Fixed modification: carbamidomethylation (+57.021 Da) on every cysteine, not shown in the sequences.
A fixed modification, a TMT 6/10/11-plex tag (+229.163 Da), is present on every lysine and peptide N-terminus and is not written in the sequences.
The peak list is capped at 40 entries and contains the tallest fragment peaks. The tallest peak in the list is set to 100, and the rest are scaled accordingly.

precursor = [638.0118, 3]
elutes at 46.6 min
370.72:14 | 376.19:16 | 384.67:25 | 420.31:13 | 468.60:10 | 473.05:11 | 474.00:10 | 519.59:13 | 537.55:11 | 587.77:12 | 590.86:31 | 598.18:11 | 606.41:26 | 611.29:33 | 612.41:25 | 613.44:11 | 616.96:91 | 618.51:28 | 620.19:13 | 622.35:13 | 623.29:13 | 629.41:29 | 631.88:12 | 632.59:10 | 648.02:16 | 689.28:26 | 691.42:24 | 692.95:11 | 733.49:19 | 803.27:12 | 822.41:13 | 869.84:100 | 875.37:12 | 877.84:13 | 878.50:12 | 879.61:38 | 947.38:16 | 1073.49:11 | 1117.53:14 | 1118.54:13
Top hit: VRPGEAPTWASLQDR, 99%
Mods: only the fixed ones
Formula: C81[13C]4H135N24[15N]O25
Precursor error: -1.6 ppm
Cleavages seen: 7 of 14
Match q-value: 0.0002
What each peak is: 869.84 b(14)++, 618.51 y(5), 689.28 y(6), 384.67 b(5)++, 691.42 b(11)++, 648.02 b(10)++, 420.31 b(6)++, 822.41 b(6)-NH3, 519.59 b(8)++, 622.35 b(4)-NH3, 875.37 y(7), 537.55 y(9)++, 1073.49 y(9)

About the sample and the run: Sample organism: Sus scrofa domesticus. Sample conditions: material: lung tissue; tmt mix: control and hydrogen sulfide inhalation lung samples; fraction: fraction 4. The proteins were cleaved with trypsin. MS2 spectra: CID, acquired on Orbitrap Fusion Lumos. Fragment tolerance: 0.5 m/z.